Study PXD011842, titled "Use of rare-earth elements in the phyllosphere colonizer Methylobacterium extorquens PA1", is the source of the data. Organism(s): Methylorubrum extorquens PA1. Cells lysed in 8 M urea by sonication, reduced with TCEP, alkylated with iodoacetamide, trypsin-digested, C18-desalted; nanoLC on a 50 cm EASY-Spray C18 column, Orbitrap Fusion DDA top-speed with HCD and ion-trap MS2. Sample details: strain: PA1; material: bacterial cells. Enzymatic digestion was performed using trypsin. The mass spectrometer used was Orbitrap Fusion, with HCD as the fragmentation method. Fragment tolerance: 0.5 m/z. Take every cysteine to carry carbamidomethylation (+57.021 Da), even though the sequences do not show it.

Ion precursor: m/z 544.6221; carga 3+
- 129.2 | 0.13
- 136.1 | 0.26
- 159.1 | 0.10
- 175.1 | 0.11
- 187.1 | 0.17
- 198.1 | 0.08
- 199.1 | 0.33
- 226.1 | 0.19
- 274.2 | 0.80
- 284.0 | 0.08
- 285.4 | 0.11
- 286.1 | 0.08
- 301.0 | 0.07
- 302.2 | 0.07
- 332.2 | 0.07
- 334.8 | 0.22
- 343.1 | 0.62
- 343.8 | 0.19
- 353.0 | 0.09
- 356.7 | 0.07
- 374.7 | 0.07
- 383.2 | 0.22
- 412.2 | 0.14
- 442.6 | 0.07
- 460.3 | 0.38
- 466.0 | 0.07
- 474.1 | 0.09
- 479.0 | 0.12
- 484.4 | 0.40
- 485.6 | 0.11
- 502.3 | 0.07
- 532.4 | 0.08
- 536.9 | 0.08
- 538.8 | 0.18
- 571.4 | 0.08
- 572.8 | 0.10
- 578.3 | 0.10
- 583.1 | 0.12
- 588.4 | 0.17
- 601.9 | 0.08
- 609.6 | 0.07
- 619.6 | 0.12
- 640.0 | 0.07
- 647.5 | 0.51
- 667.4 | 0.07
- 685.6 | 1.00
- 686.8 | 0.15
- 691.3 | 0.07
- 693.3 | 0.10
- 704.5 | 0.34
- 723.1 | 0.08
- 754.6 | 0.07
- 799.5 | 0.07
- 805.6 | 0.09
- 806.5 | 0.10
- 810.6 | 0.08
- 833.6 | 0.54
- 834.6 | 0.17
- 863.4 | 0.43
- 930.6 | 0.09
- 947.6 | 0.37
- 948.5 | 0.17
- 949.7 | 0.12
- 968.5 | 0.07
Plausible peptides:
- RIITYGENPQADVR, probability 0.99
Chemical formula: C70H114N22O23
Calculated mass: 1630.8427 Da
Precursor error: +1.1 ppm
Cleavages seen: 10 of 13
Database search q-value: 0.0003
Measured neutral mass: 1630.844 Da
Residues whose order the peaks leave open: R1-I3, A11-D12
Peaks accounted for: y1 = 175.1; y2 = 274.2; y4 = 460.3; y5 = 588.4; y6 = 685.6; y7 = 799.5; b3 = 383.2; b4 = 484.4; b5 = 647.5; b6 = 704.5; b6^2 = 353.0; b7 = 833.6; b8 = 947.6; y5-NH3 = 571.4; y6-H2O = 667.4; y9-NH3 = 968.5; b8-NH3 = 930.6; a1 = 129.2; precursor-H2O^3 = 538.8; Imm-Y = 136.1; b7 M+1 = 834.6; b8 M+1 = 948.5